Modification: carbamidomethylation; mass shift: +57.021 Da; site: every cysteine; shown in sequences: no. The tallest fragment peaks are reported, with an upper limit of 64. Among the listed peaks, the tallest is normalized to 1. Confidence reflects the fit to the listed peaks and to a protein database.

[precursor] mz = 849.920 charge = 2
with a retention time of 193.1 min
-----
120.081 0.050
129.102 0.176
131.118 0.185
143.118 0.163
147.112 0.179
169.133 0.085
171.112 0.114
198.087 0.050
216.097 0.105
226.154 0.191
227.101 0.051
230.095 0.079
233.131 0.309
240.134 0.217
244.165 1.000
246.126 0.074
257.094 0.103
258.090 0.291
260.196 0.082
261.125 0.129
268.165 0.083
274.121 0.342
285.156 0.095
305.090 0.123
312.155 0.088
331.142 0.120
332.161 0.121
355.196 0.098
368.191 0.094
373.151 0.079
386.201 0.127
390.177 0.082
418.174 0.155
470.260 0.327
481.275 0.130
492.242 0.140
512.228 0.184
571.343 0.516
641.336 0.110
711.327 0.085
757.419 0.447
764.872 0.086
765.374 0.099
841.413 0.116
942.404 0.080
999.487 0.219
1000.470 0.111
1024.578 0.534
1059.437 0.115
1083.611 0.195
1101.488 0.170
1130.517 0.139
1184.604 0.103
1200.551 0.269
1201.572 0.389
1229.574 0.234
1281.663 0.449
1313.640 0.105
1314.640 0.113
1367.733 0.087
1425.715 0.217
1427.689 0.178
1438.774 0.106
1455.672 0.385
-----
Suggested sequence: LCGSPCPAVWPDVIK
Confidence: 70%
Alternative assignments: ICGSPCPAVWPDVIK (30%)
The I/L forms fit the peaks equally well.
Precursor neutral mass: 1697.825 Da
Peak labels (first sequence): y1 (147.112) | y2 (260.196) | y5 (571.343) | y6 (757.419) | y9 (1024.578) | y10 (1184.604) | y11 (1281.663) | y11++ (641.336) | y13 (1425.715) | b2 (274.121) | b3 (331.142) | b4 (418.174) | y1-H2O (129.102) | a2 (246.126) | a4 (390.177) | precursor-NH3++ (841.413) | PAV internal (268.165) | CGS internal (305.090) | PDV internal (312.155) | PCPAVW internal (711.327)

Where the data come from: Sample: Homo sapiens. Conditions of this sample: strain: K562; treatment: none (nuclear proteome); extract: nuclear extract, FASP digest; method: label-free, SAX fractionation; fraction: SAX pH 8. The peptides result from digestion with trypsin. Spectra were acquired by HCD fragmentation.